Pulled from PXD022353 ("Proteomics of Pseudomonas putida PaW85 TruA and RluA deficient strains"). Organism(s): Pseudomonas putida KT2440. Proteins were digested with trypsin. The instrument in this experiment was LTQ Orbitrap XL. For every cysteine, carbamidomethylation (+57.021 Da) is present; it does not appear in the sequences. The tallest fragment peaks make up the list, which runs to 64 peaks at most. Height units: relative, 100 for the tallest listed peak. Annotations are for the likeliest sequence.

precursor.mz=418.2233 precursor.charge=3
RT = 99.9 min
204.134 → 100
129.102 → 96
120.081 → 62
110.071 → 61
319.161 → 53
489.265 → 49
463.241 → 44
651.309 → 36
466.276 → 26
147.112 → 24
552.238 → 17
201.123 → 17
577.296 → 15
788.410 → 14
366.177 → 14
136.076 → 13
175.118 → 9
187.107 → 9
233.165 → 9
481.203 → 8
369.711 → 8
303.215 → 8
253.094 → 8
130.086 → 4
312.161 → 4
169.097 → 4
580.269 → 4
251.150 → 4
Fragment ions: 147.11 (y1 +K), 204.13 (y2 +G), 319.16 (y3 +D), 489.27 (y5 +AV), 788.41 (y8 +DAI), 463.24 (y9++ +H), 577.30 (y11++ +DL), 580.27 (b5), 651.31 (b6 +A), 129.10 (y1-H2O), 130.09 (y1-NH3), 187.11 (a2), 251.15 (int. LH), 253.09 (int. HD), 366.18 (int. DLH), 481.20 (int. DLHD), 110.07 (imm. H)
Putative IDs:
#1 VDLHDAIAVDGK - confident, 99%
Matched intensity: 75%
Bonds covered: 9 of 11
Source protein: Pseudouridine synthase (rluB, A0A140FWP7)
Position in protein: 56-67
Species: Pseudomonas putida
Observed mass: 1251.648 Da